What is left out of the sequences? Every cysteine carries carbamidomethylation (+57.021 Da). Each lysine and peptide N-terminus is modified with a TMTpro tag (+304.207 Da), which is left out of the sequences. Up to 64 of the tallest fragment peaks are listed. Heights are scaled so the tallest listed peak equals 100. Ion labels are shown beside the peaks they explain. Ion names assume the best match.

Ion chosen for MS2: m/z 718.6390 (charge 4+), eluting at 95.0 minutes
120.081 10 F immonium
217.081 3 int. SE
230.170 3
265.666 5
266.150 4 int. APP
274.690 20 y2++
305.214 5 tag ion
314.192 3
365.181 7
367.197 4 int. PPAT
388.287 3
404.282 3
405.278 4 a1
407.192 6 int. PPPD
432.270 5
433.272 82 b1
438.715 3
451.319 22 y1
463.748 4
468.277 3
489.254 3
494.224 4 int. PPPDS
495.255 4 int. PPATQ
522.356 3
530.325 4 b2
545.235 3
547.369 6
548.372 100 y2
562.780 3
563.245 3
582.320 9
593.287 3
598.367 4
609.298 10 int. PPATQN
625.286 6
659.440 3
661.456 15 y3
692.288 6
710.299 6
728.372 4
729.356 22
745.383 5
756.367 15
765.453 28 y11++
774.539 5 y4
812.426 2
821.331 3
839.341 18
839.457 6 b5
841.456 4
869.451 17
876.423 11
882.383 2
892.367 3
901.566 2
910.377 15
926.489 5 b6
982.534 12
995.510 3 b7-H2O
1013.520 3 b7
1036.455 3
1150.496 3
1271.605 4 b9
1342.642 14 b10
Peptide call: QPPPDSSEEAPPATQNFIIPK
Conf.: firm, 99%
Could also be: none found
Modified residues: only the fixed ones; Formula: C117[13C]14H205N27[15N]4O40; Calculated monoisotopic mass: 2870.5311 Da; Backbone bonds with an ion: 11 of 20; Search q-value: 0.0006; Protein match: Serine/threonine-protein phosphatase 2A activator (PTPA, Q15257); Neutral mass: 2870.527 Da

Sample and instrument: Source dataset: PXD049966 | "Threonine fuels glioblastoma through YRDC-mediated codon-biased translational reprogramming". Sample source (organism): Homo sapiens. The sample: strain: GSC456; material: glioblastoma stem cells; health: glioblastoma; fraction: 04. The sample was digested using trypsin. For these measurements the instrument was Orbitrap Fusion Lumos and fragmentation was done by HCD.